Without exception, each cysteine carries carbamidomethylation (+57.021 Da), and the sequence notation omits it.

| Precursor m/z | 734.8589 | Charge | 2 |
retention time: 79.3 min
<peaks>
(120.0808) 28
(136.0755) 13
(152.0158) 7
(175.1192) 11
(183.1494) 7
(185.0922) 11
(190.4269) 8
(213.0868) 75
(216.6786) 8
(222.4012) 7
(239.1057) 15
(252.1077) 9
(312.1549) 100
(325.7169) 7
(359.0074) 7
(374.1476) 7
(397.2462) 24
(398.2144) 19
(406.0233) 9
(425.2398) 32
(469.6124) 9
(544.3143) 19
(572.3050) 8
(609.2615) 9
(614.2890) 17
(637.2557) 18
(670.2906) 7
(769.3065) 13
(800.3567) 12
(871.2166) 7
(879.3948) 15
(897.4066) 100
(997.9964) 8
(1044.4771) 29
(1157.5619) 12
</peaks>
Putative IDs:
1) PDVLFPADSEHNK [0.99]
Formula: C65H97N17O22
Calculated monoisotopic mass: 1467.6994 Da
Precursor mass error: +2.6 ppm
Matched intensity: 77%
Bond coverage: 7 of 12
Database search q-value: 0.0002
Protein's organism: Homo sapiens
Specificity: one end was not made by the enzyme
Fragment annotation: imm. F at 120.08, a2 at 185.09, b2 at 213.09, internal HN at 252.11, b3 at 312.15, a4 at 397.25, y3 at 398.21, b4 at 425.24, a5 at 544.31, b5 at 572.31, y5 at 614.29, internal PADSEH at 637.26, y7 at 800.36, y8-18 at 879.39, y8 at 897.41, y9 at 1044.48, y10 at 1157.56

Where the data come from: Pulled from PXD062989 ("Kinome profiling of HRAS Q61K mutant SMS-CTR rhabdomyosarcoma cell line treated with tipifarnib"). The biological material was derived from Homo sapiens. Sample details: strain: SMS-CTR; material: rhabdomyosarcoma cell line; genotype: HRAS Q61K mutant; extract: multiplexed kinase inhibitor bead enrichment. Proteins were proteolysed with trypsin. Acquisition details: instrument Q Exactive HF, fragmentation HCD.